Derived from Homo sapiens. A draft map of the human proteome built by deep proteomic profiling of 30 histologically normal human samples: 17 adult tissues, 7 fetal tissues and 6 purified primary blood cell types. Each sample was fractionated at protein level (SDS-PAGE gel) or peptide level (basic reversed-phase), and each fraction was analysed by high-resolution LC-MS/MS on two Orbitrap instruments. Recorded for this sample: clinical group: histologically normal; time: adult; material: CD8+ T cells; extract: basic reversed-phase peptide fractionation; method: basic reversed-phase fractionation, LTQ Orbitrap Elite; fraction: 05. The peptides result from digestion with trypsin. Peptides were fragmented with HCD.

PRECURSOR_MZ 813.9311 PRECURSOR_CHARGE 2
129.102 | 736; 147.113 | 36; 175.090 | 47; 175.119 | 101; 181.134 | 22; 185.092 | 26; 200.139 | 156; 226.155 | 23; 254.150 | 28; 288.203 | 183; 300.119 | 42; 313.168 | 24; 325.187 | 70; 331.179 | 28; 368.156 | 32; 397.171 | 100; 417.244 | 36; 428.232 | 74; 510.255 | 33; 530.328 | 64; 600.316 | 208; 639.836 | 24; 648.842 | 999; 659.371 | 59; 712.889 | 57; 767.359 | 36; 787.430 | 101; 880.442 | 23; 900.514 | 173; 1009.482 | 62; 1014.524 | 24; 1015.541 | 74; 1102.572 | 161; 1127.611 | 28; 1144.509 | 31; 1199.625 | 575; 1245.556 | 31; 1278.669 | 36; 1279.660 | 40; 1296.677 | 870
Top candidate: MAKPPSDIQEIELR 0.99
Calculated mass: 1625.8447 Da
Share of listed intensity explained: 79%
Backbone bonds with an ion: 12 of 13
What each peak is:
y1: 175.119
y2: 288.203
y3: 417.244
y4: 530.328
y5: 659.371
y6: 787.430
y7: 900.514
y8: 1015.541
y9: 1102.572
y10: 1199.625
y10²⁺: 600.316
y11: 1296.677
y11²⁺: 648.842
y12²⁺: 712.889
b3: 331.179
b4: 428.232
y11-H2O: 1278.669
y11-NH3: 1279.660
y11-H2O²⁺: 639.836
b3-H2O: 313.168
a2: 175.090
internal-PS: 185.092
internal-AK: 200.139
internal-KP: 226.155
internal-PSD: 300.119
internal-PPSD: 397.171
internal-PPSDI: 510.255